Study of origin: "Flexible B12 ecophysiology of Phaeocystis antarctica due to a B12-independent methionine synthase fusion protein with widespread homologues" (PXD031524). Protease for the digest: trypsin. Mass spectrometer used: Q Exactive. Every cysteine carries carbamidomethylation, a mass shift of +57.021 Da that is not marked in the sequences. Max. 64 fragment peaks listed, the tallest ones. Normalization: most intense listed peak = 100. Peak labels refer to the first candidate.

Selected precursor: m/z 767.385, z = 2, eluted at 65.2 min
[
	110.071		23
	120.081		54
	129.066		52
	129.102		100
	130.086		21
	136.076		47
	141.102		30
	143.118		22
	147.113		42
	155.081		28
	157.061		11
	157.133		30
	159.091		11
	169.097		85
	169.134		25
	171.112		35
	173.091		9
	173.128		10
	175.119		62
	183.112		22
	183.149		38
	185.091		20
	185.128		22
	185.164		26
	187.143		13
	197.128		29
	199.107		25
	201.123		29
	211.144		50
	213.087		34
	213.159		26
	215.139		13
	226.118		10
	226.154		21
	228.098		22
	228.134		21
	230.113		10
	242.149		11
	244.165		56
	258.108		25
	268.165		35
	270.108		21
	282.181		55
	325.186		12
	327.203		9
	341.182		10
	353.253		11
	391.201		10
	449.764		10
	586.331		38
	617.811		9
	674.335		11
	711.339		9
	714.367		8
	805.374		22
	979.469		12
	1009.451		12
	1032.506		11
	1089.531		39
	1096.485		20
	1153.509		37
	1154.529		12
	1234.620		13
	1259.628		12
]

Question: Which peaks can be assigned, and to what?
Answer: y_1 at 147.113 | y_2 at 244.165 | y_3 at 391.201 | y_7 at 805.374 | y_11 at 1153.509 | b_2 at 211.144 | b_3 at 282.181 | y_1-H2O at 129.102 | y_1-NH3 at 130.086 | y_2-H2O at 226.154 | y_3-CH4SO at 327.203 | y_13-CH4SO at 1259.628 | a_2 at 183.149 | int AVG at 228.134 | int PAV at 268.165 | int PAVG at 325.186 | F immonium at 120.081

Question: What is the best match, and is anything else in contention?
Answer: {"LPAVGSGFGELDM[Oxidation]PK": 0.99}

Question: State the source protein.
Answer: Uncharacterized protein (PANT1444_LOCUS20060, A0A7S0NF06), residues 71 to 85.

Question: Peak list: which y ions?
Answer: y1, y2, y3, y7 and y11.